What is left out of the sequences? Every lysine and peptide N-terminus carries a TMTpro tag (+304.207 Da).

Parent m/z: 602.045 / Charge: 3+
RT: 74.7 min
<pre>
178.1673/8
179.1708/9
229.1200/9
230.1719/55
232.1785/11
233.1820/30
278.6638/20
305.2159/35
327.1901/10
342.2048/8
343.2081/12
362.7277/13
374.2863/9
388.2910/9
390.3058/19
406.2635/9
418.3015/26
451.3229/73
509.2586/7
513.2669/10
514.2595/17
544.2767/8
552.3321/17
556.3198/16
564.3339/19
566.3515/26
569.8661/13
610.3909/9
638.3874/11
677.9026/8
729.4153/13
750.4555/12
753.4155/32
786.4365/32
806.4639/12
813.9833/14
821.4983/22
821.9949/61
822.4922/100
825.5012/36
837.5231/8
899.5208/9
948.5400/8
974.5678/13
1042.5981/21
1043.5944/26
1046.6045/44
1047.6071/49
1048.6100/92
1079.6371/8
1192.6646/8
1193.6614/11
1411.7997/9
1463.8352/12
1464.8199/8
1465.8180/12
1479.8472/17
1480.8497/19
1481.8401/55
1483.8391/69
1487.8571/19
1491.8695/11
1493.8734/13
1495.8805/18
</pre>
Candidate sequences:
1. TSALEKDK: fairly high
Calculated mass: 1803.0923 Da | Intensity explained: 12% | Backbone bonds with an ion: 5 of 7 | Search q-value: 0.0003 | Protein: Regulator of G-protein signaling 12 (Rgs12, Q8CGE9) | Precursor neutral mass: 1803.113 Da | Residues whose order the peaks leave open: S2-A3, L4-E5
Fragment annotation: 451.32 (y_1), 305.22 (intact tag), 566.35 (y_2), 564.33 (b_3), 806.46 (b_5), 406.26 (b_1)

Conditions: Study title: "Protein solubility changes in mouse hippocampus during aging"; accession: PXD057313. Sample from Mus musculus. Recorded for this sample: run type: fraction series; material: hippocampus; fraction: 1. Protein digestion was performed with trypsin. Recorded with HCD fragmentation (instrument: Orbitrap Exploris 480).